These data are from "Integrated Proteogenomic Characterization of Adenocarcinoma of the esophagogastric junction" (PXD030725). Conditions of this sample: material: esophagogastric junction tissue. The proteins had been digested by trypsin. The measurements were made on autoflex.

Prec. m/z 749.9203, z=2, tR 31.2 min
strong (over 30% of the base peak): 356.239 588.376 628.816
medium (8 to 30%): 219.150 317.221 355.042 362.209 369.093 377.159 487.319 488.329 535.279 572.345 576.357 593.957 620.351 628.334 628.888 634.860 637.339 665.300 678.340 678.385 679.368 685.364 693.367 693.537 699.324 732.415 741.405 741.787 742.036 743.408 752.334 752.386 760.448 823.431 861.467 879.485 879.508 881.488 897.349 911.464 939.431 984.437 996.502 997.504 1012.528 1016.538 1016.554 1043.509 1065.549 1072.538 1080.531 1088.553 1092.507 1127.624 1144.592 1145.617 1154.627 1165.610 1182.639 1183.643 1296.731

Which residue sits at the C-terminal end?
Lysine (K).

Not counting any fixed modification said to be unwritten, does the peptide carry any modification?
No modification to report.

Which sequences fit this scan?
  ILQQHGYATGLIGK, probability 0.99

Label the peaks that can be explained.
317.221 = y3, 487.319 = y5, 535.279 = b10 2+, 588.376 = y6, 620.351 = b5, 628.334 = y12-NH3 2+, 693.367 = y13 2+, 741.405 = p-NH3 2+, 861.467 = y9-H2O, 879.485 = y9, 911.464 = b8, 1012.528 = b9, 1016.554 = y10, 1144.592 = y11, 1154.627 = a11, 1165.610 = b11-NH3, 1182.639 = b11, 1183.643 = b11 iso1

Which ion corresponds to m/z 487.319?
m/z 487.319 is due to y5, that is, the last 5 residues (GLIGK), charge 1+.

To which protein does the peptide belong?
Arylsulfatase D (ARSD, P51689), residues 135 to 148.